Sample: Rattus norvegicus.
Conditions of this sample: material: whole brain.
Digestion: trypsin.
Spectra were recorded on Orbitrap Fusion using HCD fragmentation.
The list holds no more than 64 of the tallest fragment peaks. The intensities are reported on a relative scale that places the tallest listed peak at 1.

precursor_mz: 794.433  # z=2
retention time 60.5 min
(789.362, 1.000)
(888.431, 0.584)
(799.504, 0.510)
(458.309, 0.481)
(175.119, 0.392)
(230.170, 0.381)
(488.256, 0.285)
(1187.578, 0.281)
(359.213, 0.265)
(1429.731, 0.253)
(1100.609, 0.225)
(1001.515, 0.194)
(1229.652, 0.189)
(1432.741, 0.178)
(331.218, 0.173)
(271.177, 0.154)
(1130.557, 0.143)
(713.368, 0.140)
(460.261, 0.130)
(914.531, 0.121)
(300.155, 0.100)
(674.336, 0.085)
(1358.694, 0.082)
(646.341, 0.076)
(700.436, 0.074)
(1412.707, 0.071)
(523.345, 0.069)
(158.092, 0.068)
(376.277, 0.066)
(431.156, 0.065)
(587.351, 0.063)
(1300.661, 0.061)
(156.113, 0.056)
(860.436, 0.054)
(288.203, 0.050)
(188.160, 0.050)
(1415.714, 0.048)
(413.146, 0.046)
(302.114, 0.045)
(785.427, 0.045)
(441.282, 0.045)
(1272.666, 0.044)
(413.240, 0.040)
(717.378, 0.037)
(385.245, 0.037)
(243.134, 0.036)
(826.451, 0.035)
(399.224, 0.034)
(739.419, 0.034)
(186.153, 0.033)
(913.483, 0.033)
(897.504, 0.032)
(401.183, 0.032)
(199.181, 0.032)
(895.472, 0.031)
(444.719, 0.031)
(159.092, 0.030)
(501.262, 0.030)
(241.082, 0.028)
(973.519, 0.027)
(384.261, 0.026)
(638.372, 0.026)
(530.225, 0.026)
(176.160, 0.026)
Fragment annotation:
175.119  y1
288.203  y2
458.309  y4
587.351  y5
700.436  y6
799.504  y7
914.531  y8
1100.609  y9
1229.652  y10
359.213  b1
488.256  b2
674.336  b3
789.362  b4
888.431  b5
1001.515  b6
1130.557  b7
1187.578  b8
1300.661  b9
158.092  y1-NH3
271.177  y2-NH3
384.261  y3-NH3
441.282  y4-NH3
897.504  y8-NH3
331.218  a1
460.261  a2
646.341  a3
860.436  a5
973.519  a6
1272.666  a9
785.427  p-H2O++
243.134  int IE
300.155  int IEG
302.114  int WD
399.224  int VIEG
401.183  int WDV
413.146  int EWD-H2O
413.240  int IEGL
431.156  int EWD
530.225  int EWDV
159.092  immonium W
230.170  intact tag
Possible peptides:
- [+229.1629]-EEWDVIEGLIR: confident
Mods: a TMT 6/10/11-plex tag on the N-terminus; Molecular formula: C69[13C]4H115N16[15N]O22; Calculated monoisotopic mass: 1586.8507 Da; Explained intensity: 82%; Backbone bonds with an ion: 10 of 10; Protein match: 2,4-dienoyl-CoA reductase [(3E)-enoyl-CoA-producing], mitochondrial (Decr1, Q64591); Residues: 320-330; Organism: Rattus norvegicus